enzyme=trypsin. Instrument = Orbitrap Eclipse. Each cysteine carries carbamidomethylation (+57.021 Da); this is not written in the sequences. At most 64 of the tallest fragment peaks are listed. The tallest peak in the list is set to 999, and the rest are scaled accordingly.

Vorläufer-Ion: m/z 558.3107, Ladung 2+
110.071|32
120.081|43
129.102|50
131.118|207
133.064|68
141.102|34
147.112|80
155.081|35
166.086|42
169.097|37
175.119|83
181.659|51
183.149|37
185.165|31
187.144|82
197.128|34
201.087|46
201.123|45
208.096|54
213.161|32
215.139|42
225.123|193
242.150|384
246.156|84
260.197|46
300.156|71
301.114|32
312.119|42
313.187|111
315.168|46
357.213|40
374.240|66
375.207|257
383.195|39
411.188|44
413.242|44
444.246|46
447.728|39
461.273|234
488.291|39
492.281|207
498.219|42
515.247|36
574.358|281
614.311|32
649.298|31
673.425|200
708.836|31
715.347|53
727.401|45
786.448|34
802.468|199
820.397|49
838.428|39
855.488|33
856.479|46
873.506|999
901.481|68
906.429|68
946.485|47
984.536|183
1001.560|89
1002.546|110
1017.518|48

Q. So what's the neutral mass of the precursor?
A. M = (m/z − 1.00728) × 2 = 1114.607 Da.

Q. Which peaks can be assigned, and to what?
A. 147.112 is y1 +K, 375.207 is y3 +PM, 488.291 is y4 +I, 786.448 is y7 +NAL, 901.481 is y8 +D, 215.139 is b2 +IT, 515.247 is b5 +DNA, 129.102 is y1-H2O, 197.128 is b2-H2O, 498.219 is b5-NH3, 187.144 is a2

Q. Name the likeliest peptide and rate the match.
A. ITDNALIPMK
Confidence: confident
Looks chimeric with: IQAEVLSNLK/2 at m/z 557.83, with 242.150 is b2, 260.197 is y2, 313.187 is b3, 374.240 is y3, 461.273 is y4, 574.358 is y5, 673.425 is y6, 802.468 is y7, 873.506 is y8, 1001.560 is y9